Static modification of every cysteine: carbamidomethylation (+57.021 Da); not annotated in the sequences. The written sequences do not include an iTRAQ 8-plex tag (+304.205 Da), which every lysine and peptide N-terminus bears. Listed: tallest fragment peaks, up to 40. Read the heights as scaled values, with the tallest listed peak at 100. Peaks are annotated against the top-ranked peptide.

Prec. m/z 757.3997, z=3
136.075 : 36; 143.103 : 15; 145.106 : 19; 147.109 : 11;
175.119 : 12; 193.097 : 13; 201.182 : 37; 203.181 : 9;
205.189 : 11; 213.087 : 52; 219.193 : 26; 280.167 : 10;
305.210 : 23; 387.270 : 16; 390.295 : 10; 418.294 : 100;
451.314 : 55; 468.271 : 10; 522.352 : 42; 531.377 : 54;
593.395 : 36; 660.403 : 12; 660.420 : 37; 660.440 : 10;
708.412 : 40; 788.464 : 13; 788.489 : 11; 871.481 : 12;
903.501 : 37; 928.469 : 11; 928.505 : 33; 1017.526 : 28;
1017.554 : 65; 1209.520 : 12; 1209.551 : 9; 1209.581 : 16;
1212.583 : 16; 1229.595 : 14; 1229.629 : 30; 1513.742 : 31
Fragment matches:
* 451.31 = y1 +K
* 522.35 = y2 +A
* 593.40 = y3 +A
* 708.41 = y4 +D
* 871.48 = y5 +Y
* 928.51 = y6 +G
* 418.29 = b1 +L
* 531.38 = b2 +L
* 660.42 = b3 +E
* 788.49 = b4 +Q
* 903.50 = b5 +D
* 1017.55 = b6 +N
* 1229.63 = b8 +PD
* 1212.58 = b8-NH3
* 390.30 = a1
* 213.09 = internal PD
* 136.08 = imm(Y)
* 305.21 = intact tag
Putative IDs:
1) LLEQDNPDLGYDAAK (high, 99%)
Mods: only the fixed ones | Mass error: -12.3 ppm | Intensity explained: 67% | Cleavages seen: 13 of 14 | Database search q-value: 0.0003 | Precursor neutral mass: 2269.177 Da | Stretches of unproven order: P7-D8

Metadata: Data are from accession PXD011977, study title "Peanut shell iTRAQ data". Derived from Arachis hypogaea. Protease: trypsin. Recorded on TripleTOF 5600.